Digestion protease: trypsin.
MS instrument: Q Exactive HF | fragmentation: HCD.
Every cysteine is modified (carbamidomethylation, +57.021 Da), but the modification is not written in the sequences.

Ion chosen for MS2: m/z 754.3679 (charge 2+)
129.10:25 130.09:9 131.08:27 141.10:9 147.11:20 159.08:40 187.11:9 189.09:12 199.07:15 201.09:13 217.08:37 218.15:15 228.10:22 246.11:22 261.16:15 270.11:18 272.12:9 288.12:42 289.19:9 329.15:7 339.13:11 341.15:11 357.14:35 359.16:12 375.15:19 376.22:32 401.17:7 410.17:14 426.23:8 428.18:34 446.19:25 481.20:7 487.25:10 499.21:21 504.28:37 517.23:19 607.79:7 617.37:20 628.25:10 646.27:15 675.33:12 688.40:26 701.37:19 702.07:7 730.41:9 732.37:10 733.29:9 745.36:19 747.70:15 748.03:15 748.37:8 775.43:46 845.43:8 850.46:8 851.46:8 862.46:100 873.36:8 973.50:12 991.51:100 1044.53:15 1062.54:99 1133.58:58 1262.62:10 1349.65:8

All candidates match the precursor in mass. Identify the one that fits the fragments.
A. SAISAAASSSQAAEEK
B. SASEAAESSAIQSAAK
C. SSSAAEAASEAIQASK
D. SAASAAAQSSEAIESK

B fits best. Totals of matched b and y ions: 4 for A, 21 for B, 2 for C and 5 for D.

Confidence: almost certain
Annotated peaks: 991.51 y10 | 862.46 y9 | 1062.54 y11 | 1133.58 y12 | 775.43 y8 | 288.12 int ASE | 159.08 b2 | 504.28 y5 | 217.08 int SE | 357.14 b4-H2O | 428.18 b5-H2O | 376.22 y4 | 131.08 a2 | 688.40 y7 | 446.19 b5 | 129.10 y1-H2O | 228.10 b3-H2O | 246.11 b3 | 499.21 b6-H2O | 147.11 y1 | 517.23 b6 | 375.15 b4 | 745.36 prec-H2O²⁺ | 270.11 int ASE-H2O | 1044.53 y11-H2O | 218.15 y2 | 199.07 int SE-H2O | 646.27 b7 | 201.09 int EA | 359.16 int ASEA | 675.33 y14²⁺ | 973.50 y10-H2O | 189.09 int SE-CO | 1262.62 y13 | 628.25 b7-H2O | 487.25 y5-NH3 | 289.19 y3 | 130.09 y1-NH3 | 733.29 b8 | 272.12 int EAA | 1349.65 y14 | 873.36 b10-H2O | 401.17 int EAAE